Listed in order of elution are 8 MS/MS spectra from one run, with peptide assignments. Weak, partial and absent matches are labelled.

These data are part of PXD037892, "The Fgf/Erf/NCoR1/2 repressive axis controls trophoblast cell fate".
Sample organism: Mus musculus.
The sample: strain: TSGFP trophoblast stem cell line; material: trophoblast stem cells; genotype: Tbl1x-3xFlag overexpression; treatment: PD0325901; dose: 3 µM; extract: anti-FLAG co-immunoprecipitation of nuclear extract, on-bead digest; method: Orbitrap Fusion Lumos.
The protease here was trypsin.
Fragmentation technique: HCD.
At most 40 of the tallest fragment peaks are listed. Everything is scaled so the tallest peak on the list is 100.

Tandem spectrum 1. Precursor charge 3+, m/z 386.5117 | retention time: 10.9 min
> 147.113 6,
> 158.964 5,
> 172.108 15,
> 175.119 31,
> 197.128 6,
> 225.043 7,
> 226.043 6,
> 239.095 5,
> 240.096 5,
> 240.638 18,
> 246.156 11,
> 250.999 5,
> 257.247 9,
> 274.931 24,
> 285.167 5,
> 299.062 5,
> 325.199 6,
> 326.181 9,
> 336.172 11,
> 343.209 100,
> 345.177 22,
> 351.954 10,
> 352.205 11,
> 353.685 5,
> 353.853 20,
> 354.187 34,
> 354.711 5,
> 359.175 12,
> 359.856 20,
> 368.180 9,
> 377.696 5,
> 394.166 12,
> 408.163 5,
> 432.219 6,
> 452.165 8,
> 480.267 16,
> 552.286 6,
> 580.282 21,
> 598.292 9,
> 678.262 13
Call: GARS(ph)PEHPAR
Confidence: 0.99
Precursor error: -0.5 ppm
Peak assignments: 172.108: y3^2+; 175.119: y1; 240.638: y4^2+; 246.156: y2; 285.167: b3; 325.199: y3-H2O; 326.181: y3-NH3; 343.209: y3; 353.685: y6^2+; 353.853: p-H3PO4^3+; 354.187: b4-H3PO4; 359.175: b7-H3PO4^2+; 408.163: b7^2+; 452.165: b4; 480.267: y4; 580.282: b6-H3PO4; 678.262: b6

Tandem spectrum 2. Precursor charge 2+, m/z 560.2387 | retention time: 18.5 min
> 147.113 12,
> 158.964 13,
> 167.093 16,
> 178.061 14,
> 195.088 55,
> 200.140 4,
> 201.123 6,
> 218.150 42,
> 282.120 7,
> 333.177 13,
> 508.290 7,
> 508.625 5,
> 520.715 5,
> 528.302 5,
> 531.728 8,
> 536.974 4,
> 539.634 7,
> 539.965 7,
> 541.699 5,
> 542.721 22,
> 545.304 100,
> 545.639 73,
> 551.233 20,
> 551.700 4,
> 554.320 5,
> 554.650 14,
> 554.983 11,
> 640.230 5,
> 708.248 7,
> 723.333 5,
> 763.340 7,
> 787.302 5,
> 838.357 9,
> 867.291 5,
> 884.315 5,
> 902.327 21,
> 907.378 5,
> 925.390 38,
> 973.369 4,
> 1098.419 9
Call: GHSDENFN(deam)AK
Confidence: 0.99
Precursor error: -0.0 ppm
Peak assignments: 147.113: y1; 167.093: a2; 195.088: b2; 200.140: y2-H2O; 201.123: y2-NH3; 218.150: y2; 282.120: b3; 333.177: y3; 531.728: y9^2+; 551.233: p-H2O^2+; 640.230: b6; 723.333: y6; 787.302: b7; 838.357: y7; 884.315: b8-H2O; 902.327: b8; 907.378: y8-H2O; 925.390: y8; 973.369: b9

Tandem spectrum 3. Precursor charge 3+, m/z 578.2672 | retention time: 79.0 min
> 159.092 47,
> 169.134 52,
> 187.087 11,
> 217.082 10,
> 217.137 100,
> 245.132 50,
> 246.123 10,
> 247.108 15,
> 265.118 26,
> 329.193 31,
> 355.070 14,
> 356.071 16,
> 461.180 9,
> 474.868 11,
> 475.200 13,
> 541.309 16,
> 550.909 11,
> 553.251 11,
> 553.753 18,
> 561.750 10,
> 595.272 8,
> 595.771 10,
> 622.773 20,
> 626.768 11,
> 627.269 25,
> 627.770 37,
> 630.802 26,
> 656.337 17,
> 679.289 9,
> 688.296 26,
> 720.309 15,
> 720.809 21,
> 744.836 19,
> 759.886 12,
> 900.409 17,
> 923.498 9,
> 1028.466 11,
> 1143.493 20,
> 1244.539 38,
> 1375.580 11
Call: IMIMTDQDQ(deam)DGSHIK
Confidence: 0.90
Precursor error: -0.6 ppm
Peak assignments: 217.082: internal TD; 217.137: a2; 245.132: b2; 541.309: y5; 622.773: y11^2+; 656.337: y6; 679.289: y12-H2O^2+; 688.296: y12^2+; 744.836: y13^2+; 900.409: y8; 1028.466: y9; 1143.493: y10; 1244.539: y11; 1375.580: y12

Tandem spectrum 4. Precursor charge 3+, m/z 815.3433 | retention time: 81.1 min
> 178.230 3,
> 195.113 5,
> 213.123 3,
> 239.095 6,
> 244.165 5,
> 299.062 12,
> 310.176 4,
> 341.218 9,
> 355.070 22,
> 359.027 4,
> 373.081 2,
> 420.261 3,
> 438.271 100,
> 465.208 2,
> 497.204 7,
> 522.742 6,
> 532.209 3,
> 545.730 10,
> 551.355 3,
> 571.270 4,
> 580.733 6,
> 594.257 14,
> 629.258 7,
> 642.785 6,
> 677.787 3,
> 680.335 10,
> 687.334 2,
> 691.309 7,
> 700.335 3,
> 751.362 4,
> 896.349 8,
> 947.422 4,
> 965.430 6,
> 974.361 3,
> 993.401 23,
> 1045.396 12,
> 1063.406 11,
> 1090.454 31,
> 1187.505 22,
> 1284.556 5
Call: ESS(ph)PPREEAPPPPPPTEDSC(mmts)AK
Confidence: 0.70
Next best: ES(ph)SPPREEAPPPPPPTEDSC(mmts)AK (0.20)
Positional isomers that this scan does not fully resolve.
Peak assignments (best match): 195.113: internal PP; 497.204: y9^2+; 532.209: b9^2+; 545.730: y10^2+; 580.733: b10^2+; 594.257: y11^2+; 629.258: b11^2+; 642.785: y12^2+; 677.787: b12^2+; 680.335: internal PPREEA; 691.309: y13^2+; 896.349: y8; 965.430: b9-H3PO4; 974.361: b8-H2O; 993.401: y9; 1045.396: b9-H2O; 1063.406: b9; 1090.454: y10; 1187.505: y11; 1284.556: y12

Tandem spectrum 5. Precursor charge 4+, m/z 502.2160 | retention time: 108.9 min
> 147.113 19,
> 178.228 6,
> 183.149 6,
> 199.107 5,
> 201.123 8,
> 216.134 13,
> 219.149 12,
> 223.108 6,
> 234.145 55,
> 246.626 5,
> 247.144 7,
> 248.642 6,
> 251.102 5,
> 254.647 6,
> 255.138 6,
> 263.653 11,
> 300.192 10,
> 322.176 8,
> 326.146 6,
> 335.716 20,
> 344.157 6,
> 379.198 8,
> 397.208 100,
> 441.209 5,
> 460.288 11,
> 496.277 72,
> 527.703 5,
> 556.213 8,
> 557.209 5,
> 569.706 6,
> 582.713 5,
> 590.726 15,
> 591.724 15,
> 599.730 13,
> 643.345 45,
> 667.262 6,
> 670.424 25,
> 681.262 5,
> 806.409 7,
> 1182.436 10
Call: NTQPIM(ox)DTDGSYFVYSK and an aluminium ion in place of three protons (+23.958 Da), position not fixed by the fragments
Confidence: 0.90
Peak assignments: 147.113: y1; 199.107: y3^2+; 216.134: y2-H2O; 219.149: internal FV-CO; 223.108: internal SY-CO; 234.145: y2; 247.144: internal FV; 248.642: y4^2+; 251.102: internal SY; 322.176: y5^2+; 326.146: b3-H2O; 344.157: b3; 379.198: y3-H2O; 397.208: y3; 441.209: b4; 496.277: y4; 643.345: y5; 806.409: y6; 1182.436: b11-H2O

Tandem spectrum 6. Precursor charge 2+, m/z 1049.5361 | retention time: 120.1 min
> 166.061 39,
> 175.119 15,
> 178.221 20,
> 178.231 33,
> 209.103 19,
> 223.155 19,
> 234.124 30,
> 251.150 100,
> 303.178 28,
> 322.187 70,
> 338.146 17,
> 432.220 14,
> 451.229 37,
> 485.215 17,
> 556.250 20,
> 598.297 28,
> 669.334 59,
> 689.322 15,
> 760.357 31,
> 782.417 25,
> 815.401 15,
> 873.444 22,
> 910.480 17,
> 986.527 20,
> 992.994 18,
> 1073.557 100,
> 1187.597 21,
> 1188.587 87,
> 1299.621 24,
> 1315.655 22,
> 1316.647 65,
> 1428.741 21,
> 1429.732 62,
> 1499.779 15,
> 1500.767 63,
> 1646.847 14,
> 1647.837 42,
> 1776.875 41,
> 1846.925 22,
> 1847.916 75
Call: IHAEFALQN(deam)SLLAQEEQR
Confidence: 0.99
Precursor error: +4.1 ppm
Peak assignments: 175.119: y1; 209.103: internal HA; 223.155: a2; 251.150: b2; 303.178: y2; 322.187: b3; 338.146: internal HAE; 432.220: y3; 451.229: b4; 485.215: internal HAEF; 598.297: b5; 669.334: b6; 689.322: y5; 760.357: y6; 782.417: b7; 873.444: y7; 910.480: b8; 986.527: y8; 992.994: y17^2+; 1073.557: y9; 1188.587: y10; 1299.621: y11-NH3; 1316.647: y11; 1429.732: y12; 1500.767: y13; 1647.837: y14; 1776.875: y15; 1847.916: y16

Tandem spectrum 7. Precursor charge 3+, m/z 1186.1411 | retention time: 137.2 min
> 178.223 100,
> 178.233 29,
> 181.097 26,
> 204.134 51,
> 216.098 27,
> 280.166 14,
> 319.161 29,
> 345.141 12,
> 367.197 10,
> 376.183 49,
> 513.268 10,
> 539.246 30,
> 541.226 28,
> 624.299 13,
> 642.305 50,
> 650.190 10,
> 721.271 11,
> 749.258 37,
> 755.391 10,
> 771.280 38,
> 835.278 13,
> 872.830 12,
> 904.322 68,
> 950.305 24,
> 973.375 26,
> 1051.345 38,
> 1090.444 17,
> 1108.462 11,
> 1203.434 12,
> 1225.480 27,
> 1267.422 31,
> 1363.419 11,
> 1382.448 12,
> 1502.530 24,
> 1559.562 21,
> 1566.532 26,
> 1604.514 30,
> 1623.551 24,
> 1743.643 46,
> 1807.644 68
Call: C(mmts)SETGGSVVELPTVSQEPSGPSDSETDC(mmts)M(ox)YGN(deam)GK
Confidence: 0.90
Precursor error: +1.0 ppm
Peak assignments: 204.134: y2; 216.098: internal SQ; 319.161: y3; 345.141: internal SQE; 376.183: y4; 513.268: internal PTVSQ; 539.246: y5; 541.226: internal PSGPSD; 642.305: internal PTVSQE; 650.190: b7-H2O; 749.258: b8-H2O; 771.280: y7-CH4SO; 835.278: y7; 904.322: y17^2+; 950.305: y8; 1051.345: y9; 1090.444: b11-H2O; 1108.462: b11; 1203.434: y11-CH4SO; 1267.422: y11; 1382.448: y12; 1502.530: y14-CH4SO; 1559.562: y15-CH4SO; 1566.532: y14; 1623.551: y15; 1743.643: y17-CH4SO; 1807.644: y17

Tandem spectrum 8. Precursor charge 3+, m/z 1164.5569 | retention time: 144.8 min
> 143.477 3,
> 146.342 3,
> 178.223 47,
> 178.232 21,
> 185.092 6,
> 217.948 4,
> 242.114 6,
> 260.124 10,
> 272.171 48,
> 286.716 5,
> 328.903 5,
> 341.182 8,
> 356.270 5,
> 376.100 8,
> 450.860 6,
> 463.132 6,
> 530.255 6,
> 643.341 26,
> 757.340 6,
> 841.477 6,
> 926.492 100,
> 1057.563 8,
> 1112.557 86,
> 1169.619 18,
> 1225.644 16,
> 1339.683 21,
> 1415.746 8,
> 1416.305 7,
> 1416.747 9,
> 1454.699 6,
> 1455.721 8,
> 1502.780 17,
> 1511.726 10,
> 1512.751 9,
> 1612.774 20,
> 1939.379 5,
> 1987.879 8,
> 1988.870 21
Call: SATVKPGTVGAAEFVSPC(mmts)ETGDNIGEPSVLEEPR picked at isotope +2
Confidence: 0.90
Peak assignments: 185.092: internal SP; 242.114: b3-H2O; 260.124: b3; 272.171: y2; 341.182: b4-H2O; 376.100: internal PC(mmts)E; 463.132: internal SPC(mmts)E; 530.255: y4; 643.341: y5; 841.477: b9; 926.492: y8; 1112.557: y10; 1169.619: b13; 1225.644: y11; 1339.683: y12; 1415.746: b15; 1416.747: b15 13C; 1454.699: y13; 1502.780: b16; 1511.726: y14; 1612.774: y15; 1987.879: y18; 1988.870: y18 13C